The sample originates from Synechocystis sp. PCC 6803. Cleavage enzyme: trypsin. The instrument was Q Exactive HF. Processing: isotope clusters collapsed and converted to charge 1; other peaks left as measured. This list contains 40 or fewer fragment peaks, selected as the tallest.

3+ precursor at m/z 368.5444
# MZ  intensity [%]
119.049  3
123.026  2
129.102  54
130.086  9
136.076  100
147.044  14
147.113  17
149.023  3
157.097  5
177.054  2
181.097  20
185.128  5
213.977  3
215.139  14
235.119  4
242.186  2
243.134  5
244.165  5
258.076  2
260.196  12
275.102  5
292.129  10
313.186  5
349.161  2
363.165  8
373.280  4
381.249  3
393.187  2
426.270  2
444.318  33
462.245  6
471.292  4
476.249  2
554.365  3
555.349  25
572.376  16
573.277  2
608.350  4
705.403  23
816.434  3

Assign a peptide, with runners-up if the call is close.
GVIEPHNLPK
Confidence: secure, 99%

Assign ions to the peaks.
m/z 147.113: y1
m/z 244.165: y2
m/z 471.292: y4
m/z 608.350: y5
m/z 705.403: y6
m/z 157.097: b2
m/z 130.086: y1-NH3
m/z 816.434: y7-H2O
m/z 129.102: a2
m/z 242.186: a3
m/z 349.161: int(PHN)
m/z 462.245: int(PHNL)

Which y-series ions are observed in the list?
y1, y2, y4, y5 and y6.

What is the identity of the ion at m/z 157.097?
The annotation at m/z 157.097 is b2, which stands for the first 2 residues (GV), charge 1+.